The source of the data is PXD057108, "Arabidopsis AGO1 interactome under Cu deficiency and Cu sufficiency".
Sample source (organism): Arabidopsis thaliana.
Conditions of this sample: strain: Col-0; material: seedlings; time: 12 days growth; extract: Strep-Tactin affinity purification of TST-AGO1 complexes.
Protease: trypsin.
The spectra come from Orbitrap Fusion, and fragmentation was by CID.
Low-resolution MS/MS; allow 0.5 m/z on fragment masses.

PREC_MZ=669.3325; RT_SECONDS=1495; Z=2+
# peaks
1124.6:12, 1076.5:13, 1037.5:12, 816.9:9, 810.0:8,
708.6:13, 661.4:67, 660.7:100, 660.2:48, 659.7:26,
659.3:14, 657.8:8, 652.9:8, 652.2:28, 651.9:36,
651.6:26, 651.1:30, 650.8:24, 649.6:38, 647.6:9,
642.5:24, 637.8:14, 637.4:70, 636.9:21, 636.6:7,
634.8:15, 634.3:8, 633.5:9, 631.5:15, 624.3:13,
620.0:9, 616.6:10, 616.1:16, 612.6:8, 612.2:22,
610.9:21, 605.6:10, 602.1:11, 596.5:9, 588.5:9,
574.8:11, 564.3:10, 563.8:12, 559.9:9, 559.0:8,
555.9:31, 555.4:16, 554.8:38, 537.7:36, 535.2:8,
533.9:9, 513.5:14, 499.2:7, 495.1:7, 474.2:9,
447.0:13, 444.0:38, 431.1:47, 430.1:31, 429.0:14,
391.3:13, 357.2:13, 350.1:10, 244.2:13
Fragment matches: y2 244.2 | y3 357.2 | y4 444.0 | y13(2+) 620.0 | prec-H2O(2+) 660.7 | y11 1037.5 | b12-H2O 1076.5 | y12 1124.6
Peptide call: VNSSSGTSSSSIPK
Confidence in the match: firm, 99%
Chemical formula: C53H92N16O24 | Calculated monoisotopic mass: 1336.6470 Da | Precursor error: +2.5 ppm | Cleavages seen: 6 of 13 | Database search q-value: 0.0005 | Residues the ladder does not order: S4-S10, P13-K14